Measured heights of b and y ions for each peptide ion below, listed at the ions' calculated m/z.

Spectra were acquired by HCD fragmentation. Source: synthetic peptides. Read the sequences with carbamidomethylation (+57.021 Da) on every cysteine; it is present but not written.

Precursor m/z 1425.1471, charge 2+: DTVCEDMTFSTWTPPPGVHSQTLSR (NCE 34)
| 175.119 | 9 | "y1"
| 316.150 | 5 | "b3"
| 476.181 | 7 | "b4"
| 604.341 | 10 | "y5"
| 638.344 | 11 | "y12++"
| 691.373 | 6 | "y6"
| 720.250 | 5 | "b6"
| 828.432 | 20 | "y7"
| 952.339 | 5 | "b8"
| 1081.575 | 12 | "y10"
| 1178.628 | 17 | "y11"
| 1275.680 | 100 | "y12"
| 1376.728 | 18 | "y13"
| 1562.807 | 6 | "y14"

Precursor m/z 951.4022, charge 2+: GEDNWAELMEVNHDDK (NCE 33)
| 147.113 | 21 | "y1"
| 187.071 | 44 | "b2"
| 262.140 | 34 | "y2"
| 302.098 | 20 | "b3"
| 377.167 | 30 | "y3"
| 514.226 | 80 | "y4"
| 602.221 | 19 | "b5"
| 628.269 | 64 | "y5"
| 650.796 | 9 | "y11++"
| 727.337 | 54 | "y6"
| 856.380 | 44 | "y7"
| 987.420 | 71 | "y8"
| 1100.504 | 60 | "y9"
| 1229.547 | 59 | "y10"
| 1300.584 | 100 | "y11"
| 1486.663 | 10 | "y12"

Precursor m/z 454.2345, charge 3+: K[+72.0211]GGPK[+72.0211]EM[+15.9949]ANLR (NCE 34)
| 175.119 | 79 | "y1"
| 258.145 | 6 | "b2"
| 288.203 | 49 | "y2"
| 402.246 | 80 | "y3"
| 473.283 | 100 | "y4"
| 523.769 | 6 | "y8++"
| 552.279 | 14 | "y9++"
| 949.477 | 5 | "y7"
| 1103.551 | 4 | "y9"